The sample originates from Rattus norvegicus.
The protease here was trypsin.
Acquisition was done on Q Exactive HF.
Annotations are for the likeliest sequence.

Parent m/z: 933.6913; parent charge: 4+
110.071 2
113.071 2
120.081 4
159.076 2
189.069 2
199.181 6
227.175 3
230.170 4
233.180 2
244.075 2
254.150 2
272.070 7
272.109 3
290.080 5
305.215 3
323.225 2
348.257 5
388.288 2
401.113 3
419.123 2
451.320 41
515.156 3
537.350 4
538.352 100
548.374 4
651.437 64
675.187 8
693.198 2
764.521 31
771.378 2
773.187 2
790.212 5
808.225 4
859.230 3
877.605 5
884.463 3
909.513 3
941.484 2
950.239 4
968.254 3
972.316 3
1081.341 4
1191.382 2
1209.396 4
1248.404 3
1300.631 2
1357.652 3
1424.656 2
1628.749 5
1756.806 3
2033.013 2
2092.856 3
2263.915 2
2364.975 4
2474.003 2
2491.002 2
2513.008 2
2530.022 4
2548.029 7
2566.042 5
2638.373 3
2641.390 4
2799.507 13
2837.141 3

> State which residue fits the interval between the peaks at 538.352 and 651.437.
Taking the difference yields 113.085, in agreement with leucine or isoleucine (L/I), residue mass 113.084.

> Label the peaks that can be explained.
451.320 y_1+ +K[+304.2071], 538.352 y_2+ +S, 651.437 y_3+ +I, 764.521 y_4+ +L, 877.605 y_5+ +L, 290.080 b_2+ +EC[+57.0215], 419.123 b_3+ +E, 693.198 b_5+ +NC[+57.0215], 808.225 b_6+ +D, 968.254 b_7+ +C[+57.0215], 1081.341 b_8+ +L, 1209.396 b_9+ +Q, 2092.856 b_17+, 2263.915 b_20+ +GGG, 2364.975 b_21+ +T, 2566.042 b_24+ +GSG, 272.070 b_2-H2O+, 401.113 b_3-H2O+, 515.156 b_4-H2O+, 675.187 b_5-H2O+, 790.212 b_6-H2O+, 950.239 b_7-H2O+, 1191.382 b_9-H2O+, 1248.404 b_10-H2O+, 2491.002 b_23-H2O+, 2548.029 b_24-H2O+, 2837.141 b_27-H2O+, 159.076 internal GT, 189.069 internal GM, 199.181 internal LL-CO, 227.175 internal LL, 110.071 immonium H, 120.081 immonium F, 305.215 cleaved tag

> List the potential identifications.
EC[+57.0215]ENC[+57.0215]DC[+57.0215]LQGFQLTHSLGGGTGSGMGTLLISK[+304.2071]
Assignment confidence: 0.99

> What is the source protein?
Tubulin beta-3 chain (Tubb3, Q4QRB4), residues 123 to 154.